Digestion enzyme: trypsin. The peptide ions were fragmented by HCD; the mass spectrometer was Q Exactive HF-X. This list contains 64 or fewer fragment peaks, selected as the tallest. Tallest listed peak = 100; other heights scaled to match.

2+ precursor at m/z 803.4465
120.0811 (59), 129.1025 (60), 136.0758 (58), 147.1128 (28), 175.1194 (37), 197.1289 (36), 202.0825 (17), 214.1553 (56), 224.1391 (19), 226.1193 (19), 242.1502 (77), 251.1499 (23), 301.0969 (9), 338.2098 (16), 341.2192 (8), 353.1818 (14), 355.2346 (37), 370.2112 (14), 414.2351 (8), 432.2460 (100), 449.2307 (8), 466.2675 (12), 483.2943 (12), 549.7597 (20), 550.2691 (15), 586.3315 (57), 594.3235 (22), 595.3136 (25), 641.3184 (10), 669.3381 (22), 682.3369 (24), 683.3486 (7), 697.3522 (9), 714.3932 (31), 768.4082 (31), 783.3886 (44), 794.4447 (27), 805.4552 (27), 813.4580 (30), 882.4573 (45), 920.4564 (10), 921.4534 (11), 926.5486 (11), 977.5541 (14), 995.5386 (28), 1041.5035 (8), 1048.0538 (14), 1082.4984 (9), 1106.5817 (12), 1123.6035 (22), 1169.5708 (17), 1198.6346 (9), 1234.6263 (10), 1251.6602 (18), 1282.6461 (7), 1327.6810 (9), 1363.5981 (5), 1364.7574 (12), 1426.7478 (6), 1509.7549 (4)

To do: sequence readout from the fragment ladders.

Precursor m/z = 803.4465, charge = 2+, neutral mass = 1604.878 Da.

Take water plus a proton (19.018) as the start and read the y series from the C-terminus:
y1 147.1128: +128.0950 = K
y? 432.2460: +285.1332 = perhaps E + R, or V + W (order unknown)
y? 595.3136: +163.0676 = Y
y? 682.3369: +87.0233 = S
y? 783.3886: +101.0517 = T
y? 882.4573: +99.0687 = V
y? 995.5386: +113.0813 = L/I
y? 1123.6035: +128.0649 = Q
y? 1251.6602: +128.0567 = Q
y? 1364.7574: +113.0972 = L/I
From the last y ion to the intact peptide (MH+): 241.13 = perhaps L/I + Q (order unknown)

b series (read from the N-terminus; start 1.007, a proton):
b2 242.1502: +241.1429 = perhaps L/I + Q (order unknown)
b3 355.2346: +113.0844 = L/I
b4 483.2943: +128.0597 = Q

Sequence with mass gaps: [241.1429]LQQLVTSY[285.1332]K. Read L as L or I.

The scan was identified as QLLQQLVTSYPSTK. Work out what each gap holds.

- QL: calculated 241.143, observed 241.1429
- PST: calculated 285.132, observed 285.1332
Peptide mass: 1604.877 Da (calculated).

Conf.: 0.99
Fragment ions: 129.1025 (y1-H2O) | 136.0758 (immonium Y) | 147.1128 (y1) | 214.1553 (a2) | 224.1391 (b2-H2O) | 242.1502 (b2) | 338.2098 (b3-NH3) | 341.2192 (internal QLV) | 355.2346 (b3) | 370.2112 (internal LQQ) | 414.2351 (y4-H2O) | 432.2460 (y4) | 466.2675 (b4-NH3) | 483.2943 (b4) | 594.3235 (b5-NH3) | 595.3136 (y5) | 682.3369 (y6) | 783.3886 (y7) | 794.4447 (parent-H2O 2+) | 882.4573 (y8) | 995.5386 (y9) | 1106.5817 (y10-NH3) | 1123.6035 (y10) | 1234.6263 (y11-NH3) | 1251.6602 (y11) | 1364.7574 (y12)